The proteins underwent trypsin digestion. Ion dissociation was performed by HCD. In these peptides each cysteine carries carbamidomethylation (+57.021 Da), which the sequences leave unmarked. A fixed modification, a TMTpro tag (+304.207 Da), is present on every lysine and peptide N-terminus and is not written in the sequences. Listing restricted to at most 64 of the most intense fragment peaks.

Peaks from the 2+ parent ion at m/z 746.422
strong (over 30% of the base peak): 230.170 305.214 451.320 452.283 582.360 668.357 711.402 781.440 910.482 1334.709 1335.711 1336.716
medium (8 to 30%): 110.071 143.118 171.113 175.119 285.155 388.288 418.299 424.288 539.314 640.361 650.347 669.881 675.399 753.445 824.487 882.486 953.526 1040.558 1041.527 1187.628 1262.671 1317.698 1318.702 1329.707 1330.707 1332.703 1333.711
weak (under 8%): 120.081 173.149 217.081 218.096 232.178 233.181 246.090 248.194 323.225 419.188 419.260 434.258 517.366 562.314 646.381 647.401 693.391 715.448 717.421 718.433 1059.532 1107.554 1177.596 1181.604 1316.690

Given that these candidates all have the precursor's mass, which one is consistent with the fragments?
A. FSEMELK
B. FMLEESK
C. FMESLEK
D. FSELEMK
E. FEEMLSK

Option D: FSELEMK. Tally of matched b and y ions: 8 for A, 4 for B, 4 for C, 12 for D and 4 for E.

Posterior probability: 0.99
Interpreted peaks:
* 120.081 = imm(F)
* 217.081 = SE internal
* 305.214 = intact tag
* 424.288 = a1+
* 451.320 = y1+
* 452.283 = b1+
* 539.314 = b2+
* 582.360 = y2+
* 640.361 = a3+
* 650.347 = b3-H2O+
* 668.357 = b3+
* 693.391 = y3-H2O+
* 711.402 = y3+
* 753.445 = a4+
* 781.440 = b4+
* 824.487 = y4+
* 882.486 = a5+
* 910.482 = b5+
* 953.526 = y5+
* 1040.558 = y6+
* 1041.527 = b6+